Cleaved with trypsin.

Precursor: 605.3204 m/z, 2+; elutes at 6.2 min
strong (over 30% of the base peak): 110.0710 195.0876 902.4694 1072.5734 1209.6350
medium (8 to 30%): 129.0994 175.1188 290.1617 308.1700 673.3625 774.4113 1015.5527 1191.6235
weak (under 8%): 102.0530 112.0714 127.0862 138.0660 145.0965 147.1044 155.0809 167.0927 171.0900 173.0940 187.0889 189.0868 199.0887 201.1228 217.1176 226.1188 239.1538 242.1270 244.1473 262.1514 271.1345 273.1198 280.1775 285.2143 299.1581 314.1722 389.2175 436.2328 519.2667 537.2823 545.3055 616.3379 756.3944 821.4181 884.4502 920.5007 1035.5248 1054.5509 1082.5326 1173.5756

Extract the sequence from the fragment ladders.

The precursor at m/z 605.3204, charge 2+, has a neutral mass of 1208.626 Da.

With water plus a proton (19.018) as the starting point, the y ladder from the C-terminus reads:
y1 175.1188: +156.1010 = R
y3 389.2175: +214.0987 = possibly D + V
y? 545.3055: +156.0880 = possibly R, or G + V
y? 616.3379: +71.0324 = A
y? 673.3625: +57.0246 = G
y? 774.4113: +101.0488 = T
y? 902.4694: +128.0581 = Q
y? 1015.5527: +113.0833 = L/I
y? 1072.5734: +57.0207 = G
What remains between the final y ion and the whole peptide (MH+)? 137.06 = H

Beginning at a proton (1.007), read the b ions from the N-terminus:
b2 195.0876: +194.0803 = possibly G + H
b3 308.1700: +113.0824 = L/I
b4 436.2328: +128.0628 = Q
b5 537.2823: +101.0495 = T
b? 821.4181: +284.1358 = possibly F + H
b? 920.5007: +99.0826 = V
b? 1035.5248: +115.0241 = D
Final b -> MH+ less water: 156.10 = R

Sequence with mass gaps: HGLQTGA<gap 156.0880>VDR. L is written for L/I.

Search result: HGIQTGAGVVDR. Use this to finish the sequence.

156.0880 Da is GV, whose residues add up to 156.090.
Total: 1208.626 Da calculated, 1208.626 Da from the precursor.

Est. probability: 0.99
Matched peaks:
| m/z | ion |
|---|---|
| 1209.6350 | precursor |
| 1072.5734 | y11 |
| 110.0710 | imm. H |
| 195.0876 | b2 |
| 902.4694 | y9 |
| 1015.5527 | y10 |
| 774.4113 | y8 |
| 175.1188 | y1 |
| 673.3625 | y7 |
| 308.1700 | b3 |
| 290.1617 | b3-H2O |
| 884.4502 | y9-H2O |
| 436.2328 | b4 |
| 1035.5248 | b11 |
| 545.3055 | y5 |
| 167.0927 | a2 |
| 821.4181 | b9 |
| 1054.5509 | y11-H2O |
| 519.2667 | b5-H2O |
| 537.2823 | b5 |
| 616.3379 | y6 |
| 389.2175 | y3 |
| 314.1722 | VVD internal |
| 920.5007 | b10 |
| 756.3944 | y8-H2O |
| 280.1775 | a3 |
| 273.1198 | y2-NH3 |